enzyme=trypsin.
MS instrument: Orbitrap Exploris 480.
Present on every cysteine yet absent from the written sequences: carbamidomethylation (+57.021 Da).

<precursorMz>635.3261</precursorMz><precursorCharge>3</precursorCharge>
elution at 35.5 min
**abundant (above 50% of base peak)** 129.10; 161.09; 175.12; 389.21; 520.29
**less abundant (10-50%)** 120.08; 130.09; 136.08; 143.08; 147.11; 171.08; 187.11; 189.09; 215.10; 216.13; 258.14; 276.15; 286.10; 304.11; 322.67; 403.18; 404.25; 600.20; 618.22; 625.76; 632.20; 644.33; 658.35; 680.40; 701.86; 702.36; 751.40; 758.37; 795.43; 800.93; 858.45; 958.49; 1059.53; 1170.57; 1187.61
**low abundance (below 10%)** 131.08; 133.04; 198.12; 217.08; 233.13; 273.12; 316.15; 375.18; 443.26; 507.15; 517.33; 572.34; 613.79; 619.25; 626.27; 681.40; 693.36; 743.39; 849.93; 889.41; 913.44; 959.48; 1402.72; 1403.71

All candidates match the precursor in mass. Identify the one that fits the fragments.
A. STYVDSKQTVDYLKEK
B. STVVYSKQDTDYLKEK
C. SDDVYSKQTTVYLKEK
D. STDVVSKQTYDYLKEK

D, STDVVSKQTYDYLKEK.

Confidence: confident
Ion assignments: 129.10 [y1-H2O], 130.09 [y1-NH3], 136.08 [Y immonium], 147.11 [y1], 161.09 [a2], 171.08 [b2-H2O], 187.11 [int VS], 189.09 [b2], 198.12 [int SK-H2O], 215.10 [int DV], 216.13 [int SK], 217.08 [int TD], 258.14 [y2-H2O], 276.15 [y2], 286.10 [b3-H2O], 304.11 [b3], 316.15 [int TDV], 389.21 [y6-H2O++], 403.18 [b4], 404.25 [y3], 517.33 [y4], 658.35 [y10++], 680.40 [y5], 693.36 [y11-NH3++], 701.86 [y11++], 702.36 [y11++ iso1], 751.40 [y12++], 795.43 [y6], 800.93 [y13++], 849.93 [y14-NH3++], 858.45 [y14++], 958.49 [y7], 1059.53 [y8], 1170.57 [y9-NH3], 1187.61 [y9], 1402.72 [y11]